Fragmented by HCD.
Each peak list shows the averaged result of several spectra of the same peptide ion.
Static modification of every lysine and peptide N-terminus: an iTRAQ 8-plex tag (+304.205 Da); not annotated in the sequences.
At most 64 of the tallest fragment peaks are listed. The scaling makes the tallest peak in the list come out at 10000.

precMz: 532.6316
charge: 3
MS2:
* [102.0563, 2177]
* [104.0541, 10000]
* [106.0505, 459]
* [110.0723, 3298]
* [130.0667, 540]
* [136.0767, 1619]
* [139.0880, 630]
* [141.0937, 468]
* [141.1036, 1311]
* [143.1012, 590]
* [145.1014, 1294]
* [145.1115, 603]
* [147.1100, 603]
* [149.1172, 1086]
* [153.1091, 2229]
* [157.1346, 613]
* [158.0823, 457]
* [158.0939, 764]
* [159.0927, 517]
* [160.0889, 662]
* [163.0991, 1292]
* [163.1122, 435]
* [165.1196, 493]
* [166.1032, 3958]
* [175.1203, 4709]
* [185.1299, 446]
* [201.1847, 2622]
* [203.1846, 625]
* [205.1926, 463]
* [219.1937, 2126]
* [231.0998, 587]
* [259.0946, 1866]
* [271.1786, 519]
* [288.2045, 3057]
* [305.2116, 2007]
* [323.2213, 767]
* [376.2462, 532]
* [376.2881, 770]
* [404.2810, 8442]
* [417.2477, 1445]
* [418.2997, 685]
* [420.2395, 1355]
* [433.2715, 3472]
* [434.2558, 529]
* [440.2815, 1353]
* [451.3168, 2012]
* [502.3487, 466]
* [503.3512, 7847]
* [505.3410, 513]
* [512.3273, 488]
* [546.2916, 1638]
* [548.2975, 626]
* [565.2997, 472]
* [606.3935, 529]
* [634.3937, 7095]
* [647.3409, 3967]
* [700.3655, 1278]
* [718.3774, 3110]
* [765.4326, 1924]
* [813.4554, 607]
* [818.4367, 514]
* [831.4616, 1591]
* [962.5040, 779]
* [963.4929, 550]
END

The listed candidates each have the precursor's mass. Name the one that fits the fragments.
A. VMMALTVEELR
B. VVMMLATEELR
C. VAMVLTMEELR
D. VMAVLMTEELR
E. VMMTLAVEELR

B fits best.

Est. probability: 99%
Assignments:
mz,ion
102.0563,E immonium
104.0541,M immonium
157.1346,int(LA-CO)
158.0939,y_1-NH3
175.1203,y_1
185.1299,int(LA)
231.0998,int(TE)
259.0946,int(EE)
271.1786,y_2-NH3
288.2045,y_2
305.2116,whole tag
376.2881,a_1
404.2810,b_1
417.2477,y_3
503.3512,b_2
546.2916,y_4
606.3935,a_3
634.3937,b_3
647.3409,y_5
700.3655,y_6-H2O
718.3774,y_6
765.4326,b_4
813.4554,y_7-H2O
831.4616,y_7
962.5040,y_8
963.4929,y_8 13C